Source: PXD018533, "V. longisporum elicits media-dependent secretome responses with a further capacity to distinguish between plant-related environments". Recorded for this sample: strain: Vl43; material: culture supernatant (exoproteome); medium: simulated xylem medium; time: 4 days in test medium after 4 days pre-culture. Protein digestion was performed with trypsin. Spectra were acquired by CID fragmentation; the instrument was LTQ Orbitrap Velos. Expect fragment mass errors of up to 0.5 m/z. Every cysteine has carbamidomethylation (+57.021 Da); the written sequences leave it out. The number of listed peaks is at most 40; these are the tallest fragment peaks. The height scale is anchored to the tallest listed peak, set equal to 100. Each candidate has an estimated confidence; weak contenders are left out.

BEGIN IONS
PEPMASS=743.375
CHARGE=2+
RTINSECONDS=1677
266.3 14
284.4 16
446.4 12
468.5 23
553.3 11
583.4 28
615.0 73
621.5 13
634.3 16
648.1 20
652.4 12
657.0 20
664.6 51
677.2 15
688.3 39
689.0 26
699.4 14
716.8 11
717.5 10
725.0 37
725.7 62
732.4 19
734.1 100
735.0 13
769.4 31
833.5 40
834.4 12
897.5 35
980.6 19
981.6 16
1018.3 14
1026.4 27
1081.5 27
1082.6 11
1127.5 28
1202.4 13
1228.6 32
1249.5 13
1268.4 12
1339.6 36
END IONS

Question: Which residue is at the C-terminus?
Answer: Lysine, written K.

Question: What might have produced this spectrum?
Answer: SAVTTEQWDAIHK
Match probability: 90%
Could also be: none found

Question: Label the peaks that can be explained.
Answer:
- precursor-H2O²⁺, 734.1
- y10²⁺, 615.0
- y11²⁺, 664.6
- b12, 1339.6
- y7, 897.5
- y10, 1228.6
- y6, 769.4
- y9, 1127.5
- y5, 583.4
- y8, 1026.4
- y4, 468.5
- y2, 284.4
- b7-H2O, 699.4
- b7, 717.5

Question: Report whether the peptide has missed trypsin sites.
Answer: Count: 0.

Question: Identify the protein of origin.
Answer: Extracellular serine-rich protein (BN1708_003837, A0A0G4LRH9), residues 256 to 268 (shared; other genes: 7).

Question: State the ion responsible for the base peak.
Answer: The m/z 734.1 peak is precursor-H2O²⁺, meaning the whole peptide after loss of water.